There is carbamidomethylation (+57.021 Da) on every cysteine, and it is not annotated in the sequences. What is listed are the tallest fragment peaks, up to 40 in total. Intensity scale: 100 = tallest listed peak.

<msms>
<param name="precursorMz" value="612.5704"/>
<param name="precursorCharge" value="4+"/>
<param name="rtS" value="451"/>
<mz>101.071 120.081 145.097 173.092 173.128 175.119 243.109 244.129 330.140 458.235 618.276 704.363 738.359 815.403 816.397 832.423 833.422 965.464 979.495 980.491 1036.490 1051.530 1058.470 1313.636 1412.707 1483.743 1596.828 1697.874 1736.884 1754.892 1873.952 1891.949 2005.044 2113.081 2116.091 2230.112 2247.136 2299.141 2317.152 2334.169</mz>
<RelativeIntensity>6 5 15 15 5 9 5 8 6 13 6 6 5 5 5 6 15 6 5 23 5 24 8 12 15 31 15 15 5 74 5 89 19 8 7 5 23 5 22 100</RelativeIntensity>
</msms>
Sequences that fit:
- ISNQLHGTIAVVRPGSQACPADR, confident, 99%
Mods: only the fixed ones
Chemical formula: C102H171N35O33S
Theoretical neutral mass: 2446.2499 Da
Precursor mass error: +1.0 ppm
Explained intensity: 76%
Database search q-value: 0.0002
Order taken from the database: N3-Q4, V12-R13, P14-C19, P20-D22
Labelled peaks: y1+ 175.119, y4+ 458.235, y10+ 1058.470, y12+ 1313.636, y13+ 1412.707, y14+ 1483.743, y15+ 1596.828, y16+ 1697.874, y17+ 1754.892, y18+ 1891.949, y19+ 2005.044, y21+ 2247.136, y22+ 2334.169, y17-H2O+ 1736.884, y18-H2O+ 1873.952, y21-NH3+ 2230.112, y22-NH3+ 2317.152, b8-H2O+ 833.422, a2+ 173.128, internal NQ 243.109, internal SNQ 330.140, Imm-Q 101.071

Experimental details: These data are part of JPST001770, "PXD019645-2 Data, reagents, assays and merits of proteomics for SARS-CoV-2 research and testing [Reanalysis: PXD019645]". Cleaved with trypsin. Instrument: Orbitrap Fusion Lumos.